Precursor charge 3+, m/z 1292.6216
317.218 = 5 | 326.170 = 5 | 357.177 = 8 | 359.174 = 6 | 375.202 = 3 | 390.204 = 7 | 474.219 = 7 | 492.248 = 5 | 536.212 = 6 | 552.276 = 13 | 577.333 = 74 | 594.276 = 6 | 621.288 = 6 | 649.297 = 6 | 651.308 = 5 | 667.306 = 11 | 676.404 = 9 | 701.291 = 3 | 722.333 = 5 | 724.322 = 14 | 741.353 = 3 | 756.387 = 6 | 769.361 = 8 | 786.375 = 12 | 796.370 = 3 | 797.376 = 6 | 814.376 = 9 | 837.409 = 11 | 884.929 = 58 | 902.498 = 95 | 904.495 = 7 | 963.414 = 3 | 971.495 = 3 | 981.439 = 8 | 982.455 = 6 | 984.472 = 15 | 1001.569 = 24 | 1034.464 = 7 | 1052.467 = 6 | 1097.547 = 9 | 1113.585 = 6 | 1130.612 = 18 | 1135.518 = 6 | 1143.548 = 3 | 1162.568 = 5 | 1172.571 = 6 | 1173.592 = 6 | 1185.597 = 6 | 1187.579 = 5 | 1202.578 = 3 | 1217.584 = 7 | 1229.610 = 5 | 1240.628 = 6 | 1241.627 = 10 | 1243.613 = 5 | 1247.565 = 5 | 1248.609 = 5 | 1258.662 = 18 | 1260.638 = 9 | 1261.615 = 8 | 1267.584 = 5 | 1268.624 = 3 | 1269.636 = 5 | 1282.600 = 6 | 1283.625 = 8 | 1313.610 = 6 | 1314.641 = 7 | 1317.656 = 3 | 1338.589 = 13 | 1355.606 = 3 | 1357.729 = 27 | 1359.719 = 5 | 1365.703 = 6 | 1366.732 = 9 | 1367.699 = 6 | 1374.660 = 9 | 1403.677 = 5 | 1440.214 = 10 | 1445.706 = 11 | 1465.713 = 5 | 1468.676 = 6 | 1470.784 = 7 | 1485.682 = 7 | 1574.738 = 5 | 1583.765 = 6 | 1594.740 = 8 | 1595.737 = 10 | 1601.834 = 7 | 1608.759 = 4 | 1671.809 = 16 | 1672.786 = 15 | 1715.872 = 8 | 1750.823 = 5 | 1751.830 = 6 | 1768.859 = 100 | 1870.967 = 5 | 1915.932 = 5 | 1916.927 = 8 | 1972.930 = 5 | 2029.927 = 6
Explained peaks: 317.218 y3, 577.333 y5, 676.404 y6, 902.498 y8, 1001.569 y9, 1130.612 y10, 1258.662 y11, 1357.729 y12, 1601.834 y14, 1715.872 y15, 1269.636 y23++, 474.219 b5, 621.288 b6, 722.333 b7, 981.439 b9, 1052.467 b10, 1267.584 b12, 1338.589 b13, 1485.682 b14, 1113.585 y10-NH3, 1241.627 y11-NH3, 1187.579 y22-NH3++, 1260.638 y23-H2O++, 1403.677 y26-H2O++, 963.414 b9-H2O, 1034.464 b10-H2O, 1135.518 b11-H2O, 326.170 EVP internal, 357.177 VQE internal, 359.174 INM internal
Candidates, best first:
#1 SDSALFTC(cam)VATNAFGSDDTSINMIVQEVPEVPYGLK [99%]
Chemical formula: C169H263N41O59S2
Explained intensity: 40%
Bond coverage: 18 of 35
Precursor neutral mass: 3874.843 Da

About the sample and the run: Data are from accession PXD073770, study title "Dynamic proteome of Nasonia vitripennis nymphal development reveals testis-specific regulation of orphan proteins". This one is from Nasonia vitripennis. The enzyme used for digestion was trypsin. Mass spectrometer: Q Exactive HF.